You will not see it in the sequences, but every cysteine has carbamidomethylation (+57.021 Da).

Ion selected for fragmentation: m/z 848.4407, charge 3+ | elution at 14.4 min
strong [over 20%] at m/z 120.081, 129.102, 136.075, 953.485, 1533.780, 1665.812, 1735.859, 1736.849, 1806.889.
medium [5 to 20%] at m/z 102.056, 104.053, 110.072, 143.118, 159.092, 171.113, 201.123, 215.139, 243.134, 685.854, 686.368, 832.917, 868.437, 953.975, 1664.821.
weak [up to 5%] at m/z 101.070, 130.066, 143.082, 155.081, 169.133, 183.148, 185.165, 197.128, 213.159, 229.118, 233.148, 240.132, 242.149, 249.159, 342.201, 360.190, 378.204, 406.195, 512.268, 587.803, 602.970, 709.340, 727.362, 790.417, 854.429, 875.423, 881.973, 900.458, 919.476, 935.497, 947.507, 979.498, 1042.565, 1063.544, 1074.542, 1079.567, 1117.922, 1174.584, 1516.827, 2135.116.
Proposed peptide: KGNYAERVGAGAPVYMAAVLEYLT
Estimated confidence: high
Alternatives: nothing close
Elemental formula: C115H179N29O34S
Calculated monoisotopic mass: 2542.2890 Da
Mass error: +4.4 ppm
Share of listed intensity explained: 72%
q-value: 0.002
Order not shown by the fragments: K1-A12, P13-V14, L20-E21, L23-T24
Ions assigned: 1806.889 is b18 | 1533.780 is b15 | 136.075 is imm(Y) | 1736.849 is b17 iso1 | 1735.859 is b17 | 953.485 is b19(2+) | 104.053 is imm(M) | 685.854 is b14(2+) | 832.917 is b16(2+) | 1664.821 is b16 | 868.437 is b17(2+) | 243.134 is internal-LE | 215.139 is y2-H2O | 143.118 is internal-AV-CO | 171.113 is internal-AV | 102.056 is y1-H2O | 197.128 is internal-PV | 587.803 is b12(2+) | 1174.584 is b12 | 233.148 is y2 | 360.190 is internal-PVY | 342.201 is internal-VLE | 242.149 is internal-AAV | 406.195 is internal-LEY | 1074.542 is b21(2+) | 169.133 is internal-PV-CO | 185.165 is internal-VL-CO | 378.204 is y3-H2O | 213.159 is internal-VL | 143.082 is internal-AA | 900.458 is b8-H2O

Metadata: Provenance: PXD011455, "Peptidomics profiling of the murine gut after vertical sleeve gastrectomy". Taxonomy: Mus musculus. The experiment did not involve protease digestion of the sample. MS/MS acquired on Q Exactive.